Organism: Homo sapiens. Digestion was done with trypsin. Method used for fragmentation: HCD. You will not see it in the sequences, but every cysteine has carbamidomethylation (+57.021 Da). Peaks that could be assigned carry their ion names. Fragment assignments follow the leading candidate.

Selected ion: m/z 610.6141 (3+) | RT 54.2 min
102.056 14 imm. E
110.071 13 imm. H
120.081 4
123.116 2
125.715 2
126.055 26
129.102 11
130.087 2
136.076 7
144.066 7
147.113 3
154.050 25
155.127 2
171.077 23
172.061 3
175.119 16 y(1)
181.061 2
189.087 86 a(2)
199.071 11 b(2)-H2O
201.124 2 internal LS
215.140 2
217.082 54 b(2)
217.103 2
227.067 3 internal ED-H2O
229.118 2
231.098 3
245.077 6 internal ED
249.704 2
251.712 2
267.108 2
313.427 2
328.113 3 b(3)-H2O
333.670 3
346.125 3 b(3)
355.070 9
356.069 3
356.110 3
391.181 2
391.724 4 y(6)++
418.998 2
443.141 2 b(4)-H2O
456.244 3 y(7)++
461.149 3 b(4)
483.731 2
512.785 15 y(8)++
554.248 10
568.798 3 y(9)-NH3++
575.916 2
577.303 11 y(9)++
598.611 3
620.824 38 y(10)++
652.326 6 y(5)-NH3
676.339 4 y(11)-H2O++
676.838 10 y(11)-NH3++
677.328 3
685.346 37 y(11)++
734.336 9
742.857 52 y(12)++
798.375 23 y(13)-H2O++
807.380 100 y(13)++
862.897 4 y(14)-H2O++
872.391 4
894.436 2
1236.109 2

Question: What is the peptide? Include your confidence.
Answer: {"SEEDESELELSHNRR": 0.99}

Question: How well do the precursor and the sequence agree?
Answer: The m/z calculates to 610.6135, so the error is +0.9 ppm.

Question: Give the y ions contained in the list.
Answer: y1, y6, y7, y8, y9, y10, y11, y12 and y13.

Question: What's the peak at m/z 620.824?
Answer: m/z: 620.824 | Ion: y(10)++ | Description: the last 10 residues (SELELSHNRR), charge 2+